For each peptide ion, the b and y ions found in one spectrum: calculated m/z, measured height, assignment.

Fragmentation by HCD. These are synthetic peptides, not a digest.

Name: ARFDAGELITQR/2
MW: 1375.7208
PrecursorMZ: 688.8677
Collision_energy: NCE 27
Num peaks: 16
175.1190 53 y(1)
228.1455 15 b(2)
404.2252 12 y(3)
490.2408 66 b(4)
517.3093 12 y(4)
561.2780 9 b(5)
575.2986 14 y(10)++
630.3933 28 y(5)
747.3420 27 b(7)
816.4574 23 y(7)
860.4261 20 b(8)
887.4945 100 y(8)
973.5101 33 b(9)
1002.5214 25 y(9)
1149.5898 40 y(10)
1202.6165 18 b(11)

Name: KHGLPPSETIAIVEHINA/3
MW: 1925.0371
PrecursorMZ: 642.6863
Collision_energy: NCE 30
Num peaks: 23
204.0979 12 y(2)
423.7271 22 b(8)++
436.2667 48 b(4)
454.2408 42 y(4)
474.2509 100 b(9)++
530.7929 56 b(10)++
566.3115 100 b(11)++
583.2834 25 y(5)
622.8535 34 b(12)++
682.3519 73 y(6)
717.4042 17 b(7)
736.9090 20 b(14)++
745.8961 15 y(14)++
795.4359 55 y(7)
805.4385 20 b(15)++
846.4468 50 b(8)
861.9805 21 b(16)++
866.4730 89 y(8)
899.4783 20 y(17)++
947.4945 54 b(9)
979.5571 13 y(9)
1060.5786 16 b(10)
1131.6157 14 b(11)

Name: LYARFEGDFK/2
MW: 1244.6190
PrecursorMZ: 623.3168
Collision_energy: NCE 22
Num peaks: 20
147.1128 12 y(1)
277.1547 3 b(2)
294.1812 100 y(2)
409.2082 1 y(3)
449.7245 1 y(7)++
466.2296 6 y(4)
476.7298 1 b(8)++
485.2431 1 y(8)++
504.2929 1 b(4)
550.2640 1 b(9)++
566.7747 3 y(9)++
595.2722 2 y(5)
651.3613 1 b(5)
742.3406 1 y(6)
780.4039 6 b(6)
837.4254 1 b(7)
952.4523 81 b(8)
969.4789 2 y(8)
1099.5208 10 b(9)
1132.5422 1 y(9)

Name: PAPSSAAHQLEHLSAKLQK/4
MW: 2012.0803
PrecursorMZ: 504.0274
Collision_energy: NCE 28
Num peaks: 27
147.1128 6 y(1)
169.0972 27 b(2)
275.1714 1 y(2)
360.1772 1 b(8)++
394.2554 3 y(7)++
409.5353 5 b(12)+++
440.2140 1 b(5)
447.2299 2 b(13)+++
476.2406 2 b(14)+++
477.9404 4 y(12)+++
511.2511 1 b(6)
527.3062 1 y(9)++
545.2698 2 b(11)++
554.3091 2 y(15)+++
580.3127 2 b(17)+++
582.2882 2 b(7)
583.3198 3 y(16)+++
583.8482 2 y(10)++
613.7993 4 b(12)++
615.6708 100 y(17)+++
639.3498 17 y(18)+++
647.8775 4 y(11)++
674.4196 8 y(6)
716.4070 3 y(12)++
751.9255 2 y(13)++
830.9601 3 y(15)++
874.4761 5 y(16)++

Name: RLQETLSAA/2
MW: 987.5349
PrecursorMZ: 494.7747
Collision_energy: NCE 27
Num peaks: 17
161.0921 49 y(2)
248.1241 20 y(3)
264.1505 1 b(4)++
270.1924 2 b(2)
314.6743 15 b(5)++
361.2082 3 y(4)
371.2163 5 b(6)++
398.2510 10 b(3)
414.7323 21 b(7)++
450.2509 4 b(8)++
462.2558 1 y(5)
527.2936 18 b(4)
591.2985 1 y(6)
628.3413 51 b(5)
741.4254 80 b(6)
828.4574 100 b(7)
899.4945 28 b(8)

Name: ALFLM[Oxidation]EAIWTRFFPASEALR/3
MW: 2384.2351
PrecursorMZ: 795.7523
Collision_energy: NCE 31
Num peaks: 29
175.1190 9 y(1)
185.1284 54 b(2)
332.1969 60 b(3)
359.2401 7 y(3)
372.2060 19 y(7)++
445.2809 9 b(4)
445.7402 2 y(8)++
488.2827 1 y(4)
575.3148 6 y(5)
592.3163 5 b(5)
597.3250 9 y(10)++
646.3519 9 y(6)
647.8488 21 y(11)++
674.8577 4 b(11)++
721.3589 7 b(6)
740.8884 57 y(12)++
743.4046 70 y(7)
748.3920 1 b(12)++
792.3961 7 b(7)
797.4304 44 y(13)++
832.9490 57 y(14)++
890.4730 9 y(8)
897.4703 79 y(15)++
905.4801 6 b(8)
970.9880 100 y(16)++
1027.5300 58 y(17)++
1037.5415 5 y(9)
1101.0642 39 y(18)++
1642.8451 2 b(13)

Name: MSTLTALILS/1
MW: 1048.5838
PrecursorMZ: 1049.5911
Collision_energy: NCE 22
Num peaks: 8
332.2180 1 y(3)
433.2115 1 b(4)
534.2592 4 b(5)
605.2963 11 b(6)
617.3868 3 y(6)
718.3804 48 b(7)
831.4645 100 b(8)
944.5485 70 b(9)

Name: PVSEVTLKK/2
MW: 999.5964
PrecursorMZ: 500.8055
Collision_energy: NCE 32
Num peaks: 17
147.1128 11 y(1)
197.1284 34 b(2)
275.2078 12 y(2)
284.1605 5 b(3)
388.2918 5 y(3)
402.7449 1 y(7)++
413.2031 9 b(4)
452.2791 2 y(8)++
489.3395 8 y(4)
512.2715 14 b(5)
588.4079 8 y(5)
613.3192 4 b(6)
717.4505 6 y(6)
726.4033 2 b(7)
804.4825 100 y(7)
854.4982 1 b(8)
903.5510 28 y(8)

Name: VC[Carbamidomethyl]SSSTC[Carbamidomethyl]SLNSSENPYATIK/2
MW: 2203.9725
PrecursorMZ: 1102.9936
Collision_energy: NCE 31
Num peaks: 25
147.1128 18 y(1)
260.1064 56 b(2)
260.1969 15 y(2)
347.1384 20 b(3)
361.2445 50 y(3)
432.2816 31 y(4)
434.1704 7 b(4)
595.3450 8 y(5)
622.2501 5 b(6)
692.3978 100 y(6)
806.4407 33 y(7)
869.3128 3 b(8)
935.4833 19 y(8)
982.3969 4 b(9)
1022.5153 39 y(9)
1096.4398 6 b(10)
1109.5474 42 y(10)
1223.5902 65 y(11)
1336.6743 26 y(12)
1423.7063 34 y(13)
1583.7369 24 y(14)
1684.7847 14 y(15)
1771.8167 10 y(16)
1858.8488 4 y(17)
1945.8807 4 y(18)

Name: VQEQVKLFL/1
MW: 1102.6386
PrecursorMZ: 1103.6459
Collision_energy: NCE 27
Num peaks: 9
228.1343 13 b(2)
357.1768 17 b(3)
485.2354 36 b(4)
520.3494 29 y(4)
584.3038 42 b(5)
619.4178 8 y(5)
712.3988 16 b(6)
825.4828 100 b(7)
972.5513 61 b(8)

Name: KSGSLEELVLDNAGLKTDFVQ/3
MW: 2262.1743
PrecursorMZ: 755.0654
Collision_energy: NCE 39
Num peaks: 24
147.0764 100 y(1)
216.1343 2 b(2)
246.1448 12 y(2)
273.1557 2 b(3)
360.1878 2 b(4)
366.1821 2 b(7)++
422.7242 2 b(8)++
473.2718 4 b(5)
586.3139 2 b(11)++
602.3144 10 b(6)
678.8539 3 b(13)++
731.3570 26 b(7)
737.3828 4 y(6)
844.4411 36 b(8)
907.4883 6 y(8)
935.9915 8 b(18)++
943.5095 29 b(9)
978.5255 2 y(9)
1056.5935 5 b(10)
1171.6205 6 b(11)
1207.5953 2 y(11)
1285.6635 2 b(12)
1413.7220 3 b(14)
1526.8060 2 b(15)